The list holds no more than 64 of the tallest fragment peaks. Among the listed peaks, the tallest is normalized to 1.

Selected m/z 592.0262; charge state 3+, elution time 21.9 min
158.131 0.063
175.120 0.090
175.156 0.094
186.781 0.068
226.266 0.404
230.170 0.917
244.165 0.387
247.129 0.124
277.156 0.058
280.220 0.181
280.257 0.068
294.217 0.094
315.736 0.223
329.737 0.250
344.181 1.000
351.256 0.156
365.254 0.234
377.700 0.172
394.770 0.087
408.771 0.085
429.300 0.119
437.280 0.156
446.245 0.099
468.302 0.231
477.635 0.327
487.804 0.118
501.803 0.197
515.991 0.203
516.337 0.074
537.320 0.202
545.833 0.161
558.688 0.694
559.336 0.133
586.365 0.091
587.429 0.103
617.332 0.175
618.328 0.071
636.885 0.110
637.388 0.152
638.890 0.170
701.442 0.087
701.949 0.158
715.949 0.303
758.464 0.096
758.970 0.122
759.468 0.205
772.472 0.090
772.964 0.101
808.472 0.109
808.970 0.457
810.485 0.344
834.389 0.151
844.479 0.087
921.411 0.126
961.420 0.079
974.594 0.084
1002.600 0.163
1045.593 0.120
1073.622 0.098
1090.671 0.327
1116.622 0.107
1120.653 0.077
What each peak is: 701.44 y3, 772.47 y4, 1045.59 y7, 1116.62 y8, 587.43 b1, 294.22 b1++, 329.74 b2++, 365.25 b3++, 408.77 b4++, 437.28 b5++, 1002.60 b6, 501.80 b6++, 1073.62 b7, 537.32 b7++, 230.17 intact tag
What it could be:
- (tmt)-K(tmt)AASGEAK(succ)PK(tmt)	90%
Modified residues: a TMT 6/10/11-plex tag on the N-terminus, a TMT 6/10/11-plex tag on K1, succinylation on K8 and a TMT 6/10/11-plex tag on K10
Molecular formula: C70[13C]12H139N16[15N]3O23
Error: -2.1 ppm
Explained intensity: 25%
Backbone bonds with an ion: 7 of 9
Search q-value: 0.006

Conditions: organism=Homo sapiens. The sample: strain: SaOS-2; material: osteosarcoma cells; tmt mix: MST4 overexpression and empty vector control, three replicates each. Digestion: trypsin. Fragmentation by HCD; spectra measured on Orbitrap Fusion.